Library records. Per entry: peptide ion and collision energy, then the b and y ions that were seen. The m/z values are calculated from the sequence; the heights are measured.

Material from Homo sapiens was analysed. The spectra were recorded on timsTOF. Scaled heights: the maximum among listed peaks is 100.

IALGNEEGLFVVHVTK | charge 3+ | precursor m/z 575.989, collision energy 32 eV
248.160	100	y2
415.250	38	y7^2+
469.277	21	b5
484.288	48	y4
583.356	29	y5
682.425	10	y6
686.367	60	y12^2+
714.878	26	y13^2+
771.420	52	y14^2+
784.384	16	b8
829.493	25	y7
942.577	34	y8
999.599	17	y9
1128.641	10	y10
1257.684	21	y11

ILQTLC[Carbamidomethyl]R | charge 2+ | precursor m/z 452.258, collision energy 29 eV
335.150	16	y2
355.234	24	b3
448.234	13	y3
549.281	45	y4
677.340	100	y5
790.424	30	y6

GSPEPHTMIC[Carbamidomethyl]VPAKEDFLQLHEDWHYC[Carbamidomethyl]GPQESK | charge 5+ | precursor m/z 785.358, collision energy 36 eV
234.145	58	y2
371.156	61	b4
475.724	100	b9^2+
555.739	48	b10^2+
605.273	93	b11^2+
645.320	18	y6
646.280	54	y10^2+
805.351	51	y7
836.844	40	y13^2+
837.356	9	b8
893.386	77	y14^2+
968.414	52	y8
1209.526	35	y19^2+
1209.539	17	b11
1273.574	36	y20^2+

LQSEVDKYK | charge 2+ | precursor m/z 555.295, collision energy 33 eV
242.150	30	b2
438.271	81	y3
458.225	51	b4
553.298	61	y4
652.366	77	y5
781.409	53	y6
868.441	71	y7
996.500	100	y8